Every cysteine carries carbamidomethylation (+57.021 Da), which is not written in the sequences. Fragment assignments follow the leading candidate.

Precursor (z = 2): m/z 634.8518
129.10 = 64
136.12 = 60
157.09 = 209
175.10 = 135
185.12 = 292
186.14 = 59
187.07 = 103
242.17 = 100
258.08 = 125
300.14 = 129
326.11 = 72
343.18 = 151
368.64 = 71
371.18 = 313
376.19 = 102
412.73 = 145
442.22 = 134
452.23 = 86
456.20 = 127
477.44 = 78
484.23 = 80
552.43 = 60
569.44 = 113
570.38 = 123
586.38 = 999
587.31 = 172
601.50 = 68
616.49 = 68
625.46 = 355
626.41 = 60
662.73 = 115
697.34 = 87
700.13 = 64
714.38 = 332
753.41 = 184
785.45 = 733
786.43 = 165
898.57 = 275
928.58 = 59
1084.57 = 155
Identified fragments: {"y1 +R": 175.10, "y3 +SN": 376.19, "y5 +PI": 586.38, "y6 +Q": 714.38, "y7 +A": 785.45, "y8 +I": 898.57, "y10 +GE": 1084.57, "b2 +LA": 185.12, "b3 +G": 242.17, "b4 +E": 371.18, "b5 +I": 484.23, "y6-NH3": 697.34, "a4": 343.18, "a5": 456.20, "a2 or y1-H2O": 157.09, "y11-H2O 2+ or y5-NH3": 569.44, "precursor-H2O 2+": 625.46, "y5 isotope": 587.31, "y7 isotope": 786.43}
Candidates: {"LAGEIAQPISNR": 0.50, "LAGEIAQPLSNR": 0.50}
Precursor neutral mass: 1267.689 Da

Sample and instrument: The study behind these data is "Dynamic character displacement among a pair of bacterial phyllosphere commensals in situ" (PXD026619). The study's record names Rhizobium sp. Leaf68 and Sphingomonas sp. Leaf257. Protein digestion was performed with trypsin. Fragmentation was carried out by HCD, with Orbitrap Fusion as the instrument. Expect fragment mass errors of up to 0.5 m/z.